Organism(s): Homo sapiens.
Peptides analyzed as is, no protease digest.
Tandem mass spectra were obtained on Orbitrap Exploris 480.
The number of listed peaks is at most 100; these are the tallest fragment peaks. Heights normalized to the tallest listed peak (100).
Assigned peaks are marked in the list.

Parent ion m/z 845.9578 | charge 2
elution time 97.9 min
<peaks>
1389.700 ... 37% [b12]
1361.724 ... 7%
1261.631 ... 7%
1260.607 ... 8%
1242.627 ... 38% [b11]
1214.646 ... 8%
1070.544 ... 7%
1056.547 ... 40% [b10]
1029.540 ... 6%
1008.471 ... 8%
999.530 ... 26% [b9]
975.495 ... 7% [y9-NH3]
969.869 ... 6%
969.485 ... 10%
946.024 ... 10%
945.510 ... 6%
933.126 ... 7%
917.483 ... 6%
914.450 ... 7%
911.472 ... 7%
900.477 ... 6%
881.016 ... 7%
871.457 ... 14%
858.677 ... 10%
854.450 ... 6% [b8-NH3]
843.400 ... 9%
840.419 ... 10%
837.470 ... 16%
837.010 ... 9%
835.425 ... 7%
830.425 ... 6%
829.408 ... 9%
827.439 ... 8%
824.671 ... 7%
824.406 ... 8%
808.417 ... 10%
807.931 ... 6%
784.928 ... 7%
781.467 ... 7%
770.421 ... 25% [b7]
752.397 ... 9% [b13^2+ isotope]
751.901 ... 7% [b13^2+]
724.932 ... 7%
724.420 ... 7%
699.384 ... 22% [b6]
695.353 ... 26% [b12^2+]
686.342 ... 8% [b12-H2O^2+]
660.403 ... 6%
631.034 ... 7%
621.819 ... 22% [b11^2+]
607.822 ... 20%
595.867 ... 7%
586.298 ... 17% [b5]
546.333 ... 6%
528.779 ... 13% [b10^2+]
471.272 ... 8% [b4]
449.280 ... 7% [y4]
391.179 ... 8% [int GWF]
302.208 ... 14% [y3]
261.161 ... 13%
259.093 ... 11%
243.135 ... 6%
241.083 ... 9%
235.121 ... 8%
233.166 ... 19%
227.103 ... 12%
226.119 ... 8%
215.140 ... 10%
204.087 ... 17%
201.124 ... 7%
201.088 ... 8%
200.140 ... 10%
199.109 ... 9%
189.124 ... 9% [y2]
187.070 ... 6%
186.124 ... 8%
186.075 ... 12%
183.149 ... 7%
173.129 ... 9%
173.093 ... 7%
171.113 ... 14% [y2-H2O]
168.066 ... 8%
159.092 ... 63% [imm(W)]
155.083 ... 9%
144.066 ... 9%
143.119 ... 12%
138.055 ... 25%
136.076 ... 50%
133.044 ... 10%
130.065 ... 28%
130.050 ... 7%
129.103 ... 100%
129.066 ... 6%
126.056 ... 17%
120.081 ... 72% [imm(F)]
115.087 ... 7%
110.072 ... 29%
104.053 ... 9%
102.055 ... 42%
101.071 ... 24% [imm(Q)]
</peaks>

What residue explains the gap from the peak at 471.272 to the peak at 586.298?
A residue mass of 115.027, that of aspartate (D), matches the observed gap of 115.026.

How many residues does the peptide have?
The peptide is 15 residues long.

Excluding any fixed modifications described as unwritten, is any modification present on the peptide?
No, none.

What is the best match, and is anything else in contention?
SRQVDIATQGWFIGL
How sure: strong
Also possible: none found

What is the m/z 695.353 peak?
The peak at m/z 695.353 is assigned to b12^2+, which represents the first 12 residues (SRQVDIATQGWF), charge 2+.

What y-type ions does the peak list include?
y2, y3 and y4.

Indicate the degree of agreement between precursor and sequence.
The theoretical m/z is 845.9492, which gives an error of +10.2 ppm.

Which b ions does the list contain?
b4, b5, b6, b7, b9, b10, b11, b12 and b13.